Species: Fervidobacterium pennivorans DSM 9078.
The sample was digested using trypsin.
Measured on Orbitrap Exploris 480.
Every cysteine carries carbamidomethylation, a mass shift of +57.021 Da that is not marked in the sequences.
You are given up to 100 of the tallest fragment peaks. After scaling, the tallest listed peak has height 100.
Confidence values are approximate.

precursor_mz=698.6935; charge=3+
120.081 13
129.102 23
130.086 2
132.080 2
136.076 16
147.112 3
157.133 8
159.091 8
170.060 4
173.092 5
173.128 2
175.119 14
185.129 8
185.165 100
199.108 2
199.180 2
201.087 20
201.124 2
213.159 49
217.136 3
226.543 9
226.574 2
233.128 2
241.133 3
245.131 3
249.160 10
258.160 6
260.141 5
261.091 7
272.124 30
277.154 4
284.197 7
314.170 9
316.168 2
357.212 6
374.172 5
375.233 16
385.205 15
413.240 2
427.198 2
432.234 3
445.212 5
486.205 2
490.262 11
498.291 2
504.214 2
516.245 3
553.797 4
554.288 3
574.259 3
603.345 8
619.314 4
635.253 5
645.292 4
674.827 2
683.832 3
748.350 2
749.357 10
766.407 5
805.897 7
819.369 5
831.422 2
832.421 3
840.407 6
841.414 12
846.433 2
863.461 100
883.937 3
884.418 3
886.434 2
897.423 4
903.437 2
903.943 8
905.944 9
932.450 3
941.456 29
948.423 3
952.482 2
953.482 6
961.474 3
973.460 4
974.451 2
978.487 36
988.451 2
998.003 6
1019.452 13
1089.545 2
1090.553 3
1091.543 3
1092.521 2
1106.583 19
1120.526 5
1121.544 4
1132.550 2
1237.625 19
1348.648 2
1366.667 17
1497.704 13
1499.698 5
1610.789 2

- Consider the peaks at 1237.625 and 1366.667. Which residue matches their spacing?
  Spacing 129.042 -> glutamate (E), residue mass 129.043.

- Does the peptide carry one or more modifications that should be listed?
  Modifications to report: none.

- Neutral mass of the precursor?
  2093.059 Da, i.e. (m/z − 1.00728) × 3.

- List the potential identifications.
  VLAEALMEMKDPYIDTVR
ID confidence: 99%
Alternative assignments: n/a

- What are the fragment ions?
  136.076	imm Y
157.133	internal LA-CO
173.092	internal AE-CO
173.128	internal TV-CO
175.119	y1
185.129	internal LA
185.165	a2
201.087	internal AE
201.124	internal TV
213.159	b2
217.136	internal LM-CO
245.131	internal LM
249.160	internal YI-CO
260.141	internal MK
261.091	internal ME
272.124	internal AEA
277.154	internal YI
284.197	b3
314.170	internal LAE
316.168	internal ALM
374.172	internal LME
375.233	y3
385.205	internal LAEA
413.240	b4
432.234	y7^2+
445.212	internal EALM
490.262	y4
504.214	internal EMKD
553.797	y9^2+
603.345	y5
619.314	y10^2+
674.827	y11-H2O^2+
683.832	y11^2+
749.357	y12^2+
766.407	y6
805.897	y13^2+
841.414	y14^2+
846.433	y7-NH3
863.461	y7
897.423	y15-NH3^2+
905.944	y15^2+
932.450	y16-H2O^2+
941.456	y16^2+
978.487	y8
998.003	y17^2+
1106.583	y9
1237.625	y10
1348.648	y11-H2O
1366.667	y11
1497.704	y12
1610.789	y13

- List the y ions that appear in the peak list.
  y1, y3, y4, y5, y6, y7, y8, y9, y10, y11, y12, y13, y14, y15, y16 and y17.

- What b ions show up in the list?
  b2, b3 and b4.